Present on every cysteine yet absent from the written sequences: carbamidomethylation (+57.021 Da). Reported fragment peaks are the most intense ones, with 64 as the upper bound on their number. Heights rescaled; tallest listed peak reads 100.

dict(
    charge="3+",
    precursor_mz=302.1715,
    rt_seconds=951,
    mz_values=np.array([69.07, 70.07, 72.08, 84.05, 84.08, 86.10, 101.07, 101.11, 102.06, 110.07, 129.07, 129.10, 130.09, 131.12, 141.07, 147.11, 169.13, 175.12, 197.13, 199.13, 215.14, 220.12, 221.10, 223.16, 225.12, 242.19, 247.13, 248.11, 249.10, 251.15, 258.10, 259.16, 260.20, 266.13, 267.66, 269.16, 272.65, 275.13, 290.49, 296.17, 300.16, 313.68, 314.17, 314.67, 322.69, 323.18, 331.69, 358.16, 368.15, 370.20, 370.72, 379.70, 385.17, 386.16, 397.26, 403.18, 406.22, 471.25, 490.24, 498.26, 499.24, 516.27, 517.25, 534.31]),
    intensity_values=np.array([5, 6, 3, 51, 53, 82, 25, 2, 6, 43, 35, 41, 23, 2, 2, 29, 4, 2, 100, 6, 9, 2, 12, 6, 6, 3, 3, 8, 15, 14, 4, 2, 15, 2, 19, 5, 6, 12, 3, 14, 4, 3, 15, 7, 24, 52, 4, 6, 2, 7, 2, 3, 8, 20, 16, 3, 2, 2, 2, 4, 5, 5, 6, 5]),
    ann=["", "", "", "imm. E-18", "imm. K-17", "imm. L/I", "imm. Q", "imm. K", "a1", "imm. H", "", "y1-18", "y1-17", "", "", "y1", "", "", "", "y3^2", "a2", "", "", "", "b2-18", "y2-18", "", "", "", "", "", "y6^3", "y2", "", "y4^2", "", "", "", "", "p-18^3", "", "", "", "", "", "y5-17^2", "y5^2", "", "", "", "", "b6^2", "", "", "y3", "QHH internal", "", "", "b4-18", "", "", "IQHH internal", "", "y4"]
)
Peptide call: EIQHHLK
Chance of being right: 90%
Competing matches: ELQHHLK (confidence 5%)
PTMs: none | Theoretical neutral mass: 903.4926 Da | Explained intensity: 59% | Cleavages seen: 6 of 6

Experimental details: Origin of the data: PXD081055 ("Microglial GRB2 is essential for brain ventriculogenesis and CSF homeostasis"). The sample was taken from Mus musculus. Experimental condition: material: whole brain; genotype: wild type (Grb2 fl/fl control). Enzyme: trypsin. Data were collected with HCD fragmentation on Q Exactive Plus.